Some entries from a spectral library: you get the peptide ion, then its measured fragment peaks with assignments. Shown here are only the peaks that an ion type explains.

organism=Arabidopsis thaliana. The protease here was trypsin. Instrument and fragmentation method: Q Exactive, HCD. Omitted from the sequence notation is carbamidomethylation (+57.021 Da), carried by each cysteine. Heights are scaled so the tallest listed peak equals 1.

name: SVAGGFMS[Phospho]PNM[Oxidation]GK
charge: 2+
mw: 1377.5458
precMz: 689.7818
mz_values: [147.11,159.11,187.11,204.13,258.14,315.17,333.16,354.18,501.24,512.22,532.70,547.74,561.21,562.26,596.73,631.29,640.79,729.26,762.33,860.30,909.40,966.42,1007.37,1023.44,1064.39,1094.47,1121.42,1192.45]
intensity_values: [0.09,1.00,0.65,0.10,0.17,0.06,0.07,0.13,0.07,0.08,0.06,0.29,0.10,0.30,0.41,0.09,0.25,0.21,0.25,0.23,0.06,0.08,0.10,0.17,0.16,0.21,0.27,0.35]
annotation: ["y_1","a_2","b_2","y_2","b_3","b_4","y_3-H2O","b_5-H2O","b_6-H2O","y_10-H3PO4++","y_9++","y_11-H3PO4++","y_10++","y_5","y_11++","y_6-H3PO4","precursor-H3PO4++","y_6","y_7-H3PO4","y_7","y_8-H3PO4","y_9-H3PO4","y_8","y_10-H3PO4","y_9","y_11-H3PO4","y_10","y_11"]
Match confidence: very strong, 99%